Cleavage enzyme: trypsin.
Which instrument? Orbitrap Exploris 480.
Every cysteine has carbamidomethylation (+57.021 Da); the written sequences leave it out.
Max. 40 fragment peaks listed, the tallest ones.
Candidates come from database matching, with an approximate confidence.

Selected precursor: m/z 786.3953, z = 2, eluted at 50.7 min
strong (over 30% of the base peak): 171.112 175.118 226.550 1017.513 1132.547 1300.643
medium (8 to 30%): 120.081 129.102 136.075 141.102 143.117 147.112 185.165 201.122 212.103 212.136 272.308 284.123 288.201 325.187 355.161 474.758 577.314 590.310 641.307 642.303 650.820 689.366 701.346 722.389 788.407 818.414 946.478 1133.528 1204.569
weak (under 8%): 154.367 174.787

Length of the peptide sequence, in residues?
15 residues in total.

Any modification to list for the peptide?
No, nothing to report.

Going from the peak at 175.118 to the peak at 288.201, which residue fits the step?
The spacing of 113.083 matches leucine or isoleucine (L/I), whose residue mass is 113.084.

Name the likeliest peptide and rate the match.
1. VATPADAQEVCAALR, 99%

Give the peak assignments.
175.118 is y1; 288.201 is y2; 590.310 is y5; 689.366 is y6; 818.414 is y7; 946.478 is y8; 1017.513 is y9; 1132.547 is y10; 1300.643 is y12; 650.820 is y12(2+); 701.346 is y13(2+); 171.112 is b2; 642.303 is y12-NH3(2+); 143.117 is a2; 284.123 is PAD internal; 355.161 is PADA internal

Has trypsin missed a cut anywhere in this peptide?
No.

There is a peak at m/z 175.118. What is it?
The ion y1 gives the peak at m/z 175.118; it corresponds to the last residue (R), charge 1+.

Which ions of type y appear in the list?
y1, y2, y5, y6, y7, y8, y9, y10, y12 and y13.